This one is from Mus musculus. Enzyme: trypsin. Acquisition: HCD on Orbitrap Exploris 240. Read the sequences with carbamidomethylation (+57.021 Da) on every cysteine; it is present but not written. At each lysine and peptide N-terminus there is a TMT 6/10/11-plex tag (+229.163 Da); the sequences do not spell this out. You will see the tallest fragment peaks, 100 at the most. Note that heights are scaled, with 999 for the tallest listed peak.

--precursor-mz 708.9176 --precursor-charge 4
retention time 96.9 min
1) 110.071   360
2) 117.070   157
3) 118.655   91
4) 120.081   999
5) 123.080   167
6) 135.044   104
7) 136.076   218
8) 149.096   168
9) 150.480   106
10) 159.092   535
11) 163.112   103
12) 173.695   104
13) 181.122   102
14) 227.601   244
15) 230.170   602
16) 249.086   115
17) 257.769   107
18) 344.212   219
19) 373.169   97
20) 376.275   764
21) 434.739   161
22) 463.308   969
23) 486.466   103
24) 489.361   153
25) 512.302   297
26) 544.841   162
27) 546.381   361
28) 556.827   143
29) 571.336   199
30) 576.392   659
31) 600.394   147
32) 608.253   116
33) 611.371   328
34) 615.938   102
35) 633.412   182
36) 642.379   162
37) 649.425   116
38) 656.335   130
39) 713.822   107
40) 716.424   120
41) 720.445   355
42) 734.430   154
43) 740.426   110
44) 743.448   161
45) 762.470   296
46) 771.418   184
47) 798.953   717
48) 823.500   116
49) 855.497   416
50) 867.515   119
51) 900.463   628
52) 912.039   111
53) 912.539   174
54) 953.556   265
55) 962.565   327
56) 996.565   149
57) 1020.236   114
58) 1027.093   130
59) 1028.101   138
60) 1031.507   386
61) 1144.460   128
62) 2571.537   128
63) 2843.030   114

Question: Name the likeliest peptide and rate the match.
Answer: NPAVQEEIKEIITFWLSK
Estimated probability: 99%
Could also be: nothing close

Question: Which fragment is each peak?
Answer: 120.081 (F immonium), 159.092 (W immonium), 230.170 (intact tag), 344.212 (b1), 376.275 (y1), 463.308 (y2), 512.302 (b3), 576.392 (y3), 600.394 (int(EIK)), 611.371 (b4), 734.430 (b9^2), 762.470 (y4), 798.953 (b10^2), 855.497 (b11^2), 912.039 (b12^2), 912.539 (b12^2 13C), 953.556 (b13-18^2), 962.565 (b13^2), 1027.093 (b14-18^2)

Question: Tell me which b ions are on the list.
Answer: b1, b3, b4, b9, b10, b11, b12 and b13.

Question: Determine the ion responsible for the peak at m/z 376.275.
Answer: That peak, m/z 376.275, is y1: the last residue (K), charge 1+.

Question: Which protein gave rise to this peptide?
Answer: Amino acid transporter heavy chain SLC3A1 (Slc3a1, Q91WV7), residues 288 to 305.